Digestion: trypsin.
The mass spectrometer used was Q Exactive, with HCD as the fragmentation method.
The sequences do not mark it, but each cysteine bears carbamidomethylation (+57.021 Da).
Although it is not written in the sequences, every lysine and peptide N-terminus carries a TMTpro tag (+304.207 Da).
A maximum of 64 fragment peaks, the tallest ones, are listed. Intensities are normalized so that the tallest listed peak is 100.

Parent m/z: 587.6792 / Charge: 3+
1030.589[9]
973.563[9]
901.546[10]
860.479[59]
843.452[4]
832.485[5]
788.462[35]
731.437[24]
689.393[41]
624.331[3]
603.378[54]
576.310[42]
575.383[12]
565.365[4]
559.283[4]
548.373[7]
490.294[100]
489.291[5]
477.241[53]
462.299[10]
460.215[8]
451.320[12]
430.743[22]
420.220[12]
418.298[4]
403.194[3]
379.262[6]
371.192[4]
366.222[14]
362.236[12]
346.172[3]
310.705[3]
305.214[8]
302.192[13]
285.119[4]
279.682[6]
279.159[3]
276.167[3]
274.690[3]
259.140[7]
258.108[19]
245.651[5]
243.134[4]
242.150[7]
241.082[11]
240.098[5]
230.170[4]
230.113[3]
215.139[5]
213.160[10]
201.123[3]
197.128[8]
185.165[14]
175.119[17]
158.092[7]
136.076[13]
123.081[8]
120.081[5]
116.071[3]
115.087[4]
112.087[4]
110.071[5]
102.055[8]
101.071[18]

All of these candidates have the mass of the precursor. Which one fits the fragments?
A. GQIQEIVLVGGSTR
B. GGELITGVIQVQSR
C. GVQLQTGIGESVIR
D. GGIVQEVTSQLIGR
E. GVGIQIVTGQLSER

GQIQEIVLVGGSTR, option A. A count of matched b and y ions gives 15 for A, 2 for B, 2 for C, 2 for D and 2 for E.

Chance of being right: 99%
Peaks accounted for: 490.294 b2; 860.479 b5; 603.378 b3; 477.241 y5; 576.310 y6; 689.393 y7; 788.462 y8; 731.437 b4; 258.108 internal-QE; 101.071 immonium Q; 175.119 y1; 185.165 internal-IV-CO; 420.220 y4; 362.236 b1; 575.383 a3; 462.299 a2; 213.160 internal-IV; 901.546 y9; 973.563 b6; 1030.589 y10; 305.214 whole tag; 460.215 y5-NH3; 102.055 immonium E; 259.140 y2-NH3; 242.150 internal-QI; 158.092 y1-NH3; 832.485 a5; 240.098 internal-QE-H2O; 215.139 internal-EI-CO; 843.452 b5-NH3; 371.192 internal-IQE; 112.087 immonium R-NH3; 559.283 y6-NH3; 243.134 internal-EI; 230.113 internal-QE-CO; 403.194 y4-NH3; 276.167 y2; 346.172 y3-NH3